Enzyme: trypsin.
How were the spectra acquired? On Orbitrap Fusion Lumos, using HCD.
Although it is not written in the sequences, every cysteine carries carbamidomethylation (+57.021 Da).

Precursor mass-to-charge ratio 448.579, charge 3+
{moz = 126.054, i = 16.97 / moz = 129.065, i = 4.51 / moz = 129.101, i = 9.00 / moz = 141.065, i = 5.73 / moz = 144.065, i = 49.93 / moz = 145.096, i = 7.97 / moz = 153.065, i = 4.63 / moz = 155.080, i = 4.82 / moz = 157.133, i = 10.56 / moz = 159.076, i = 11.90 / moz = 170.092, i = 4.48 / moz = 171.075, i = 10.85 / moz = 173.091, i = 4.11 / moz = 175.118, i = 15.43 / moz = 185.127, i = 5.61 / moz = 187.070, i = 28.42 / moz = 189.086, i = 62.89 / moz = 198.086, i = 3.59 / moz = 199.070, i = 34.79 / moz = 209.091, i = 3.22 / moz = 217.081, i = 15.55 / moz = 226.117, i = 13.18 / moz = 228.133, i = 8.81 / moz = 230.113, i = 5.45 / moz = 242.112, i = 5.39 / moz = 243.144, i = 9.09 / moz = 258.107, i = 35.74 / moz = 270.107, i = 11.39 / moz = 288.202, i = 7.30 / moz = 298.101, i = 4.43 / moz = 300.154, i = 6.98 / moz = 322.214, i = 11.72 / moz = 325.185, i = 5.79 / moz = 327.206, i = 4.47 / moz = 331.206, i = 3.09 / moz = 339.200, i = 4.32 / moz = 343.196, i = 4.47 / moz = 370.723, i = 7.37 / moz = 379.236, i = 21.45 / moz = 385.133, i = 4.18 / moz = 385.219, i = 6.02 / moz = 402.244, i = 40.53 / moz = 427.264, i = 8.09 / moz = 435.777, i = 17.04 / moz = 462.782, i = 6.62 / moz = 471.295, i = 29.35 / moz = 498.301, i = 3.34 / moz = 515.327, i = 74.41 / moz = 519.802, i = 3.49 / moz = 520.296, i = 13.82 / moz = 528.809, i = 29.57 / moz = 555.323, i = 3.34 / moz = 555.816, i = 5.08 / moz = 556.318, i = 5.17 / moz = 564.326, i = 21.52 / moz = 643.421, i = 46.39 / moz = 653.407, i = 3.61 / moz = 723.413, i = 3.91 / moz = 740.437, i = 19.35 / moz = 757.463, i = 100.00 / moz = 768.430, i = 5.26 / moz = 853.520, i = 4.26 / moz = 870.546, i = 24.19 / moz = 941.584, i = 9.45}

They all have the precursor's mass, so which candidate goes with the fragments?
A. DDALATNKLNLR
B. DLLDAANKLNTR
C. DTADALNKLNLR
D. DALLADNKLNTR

C, peptide DTADALNKLNLR. Matching b and y ions: 8 for A, 1 for B, 15 for C and 3 for D.

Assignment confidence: 99%
Fragment matches: 145.096: TA-CO internal | 155.080: TA-H2O internal | 157.133: AL-CO internal | 159.076: AD-CO internal | 173.091: TA internal | 175.118: y1 | 185.127: AL internal | 187.070: AD internal | 189.086: a2 | 199.070: b2-H2O | 217.081: b2 | 228.133: LN internal | 243.144: NK internal | 258.107: ADA internal | 270.107: b3-H2O | 288.202: y2 | 300.154: DAL internal | 322.214: y5++ | 370.723: y6-NH3++ | 379.236: y6++ | 385.133: b4-H2O | 385.219: y3-NH3 | 402.244: y3 | 427.264: y7-NH3++ | 435.777: y7++ | 462.782: y8-NH3++ | 471.295: y8++ | 498.301: y4-NH3 | 515.327: y4 | 519.802: y9-H2O++ | 520.296: y9-NH3++ | 528.809: y9++ | 555.323: y10-H2O++ | 555.816: y10-NH3++ | 556.318: y10-NH3++ M+1 | 564.326: y10++ | 643.421: y5 | 740.437: y6-NH3 | 757.463: y6 | 853.520: y7-NH3 | 870.546: y7 | 941.584: y8